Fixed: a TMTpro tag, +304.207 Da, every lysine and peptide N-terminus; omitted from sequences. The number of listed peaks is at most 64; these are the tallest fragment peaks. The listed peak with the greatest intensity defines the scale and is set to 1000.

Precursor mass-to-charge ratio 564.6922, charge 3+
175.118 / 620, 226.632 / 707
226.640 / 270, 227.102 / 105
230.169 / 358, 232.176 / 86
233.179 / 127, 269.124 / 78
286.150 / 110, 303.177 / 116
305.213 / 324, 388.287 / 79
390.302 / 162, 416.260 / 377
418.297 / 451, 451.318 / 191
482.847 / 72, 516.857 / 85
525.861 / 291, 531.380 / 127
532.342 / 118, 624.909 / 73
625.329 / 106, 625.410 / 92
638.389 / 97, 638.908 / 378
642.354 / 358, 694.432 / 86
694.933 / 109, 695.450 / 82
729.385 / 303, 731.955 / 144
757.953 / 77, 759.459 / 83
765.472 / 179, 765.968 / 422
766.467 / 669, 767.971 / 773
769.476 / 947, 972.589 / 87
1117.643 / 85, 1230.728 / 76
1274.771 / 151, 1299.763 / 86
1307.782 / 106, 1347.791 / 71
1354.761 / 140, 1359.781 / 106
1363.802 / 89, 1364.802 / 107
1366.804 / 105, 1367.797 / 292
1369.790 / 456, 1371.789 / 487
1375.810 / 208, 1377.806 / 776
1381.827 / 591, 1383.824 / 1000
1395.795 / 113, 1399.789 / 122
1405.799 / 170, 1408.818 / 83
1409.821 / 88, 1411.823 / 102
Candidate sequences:
1. ILKSPEIQR (confident, 99%)
Modifications: only the fixed ones
Calculated monoisotopic mass: 1691.0591 Da
Share of listed intensity explained: 26%
Backbone bonds with an ion: 7 of 8
Source protein: Large ribosomal subunit protein uL4 (Rpl4, Q9D8E6)
Neutral mass: 1691.055 Da
Order not shown by the fragments: P5-E6
Ions assigned:
  175.118 y(1)
  418.297 b(1)
  638.908 b(6)++
  416.260 y(3)
  642.354 y(5)
  305.213 tag ion
  729.385 y(6)
  525.861 b(4)++
  390.302 a(1)
  1274.771 y(8)
  531.380 b(2)
  303.177 y(2)
  286.150 y(2)-NH3
  625.329 y(5)-NH3
  516.857 b(4)-H2O++
  695.450 b(7)++

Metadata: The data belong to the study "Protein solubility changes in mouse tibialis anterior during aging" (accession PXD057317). Sample source (organism): Mus musculus. Experimental condition: material: tibialis anterior muscle; fraction: 30. Digested with trypsin. Fragmentation: HCD; instrument: Orbitrap Exploris 480.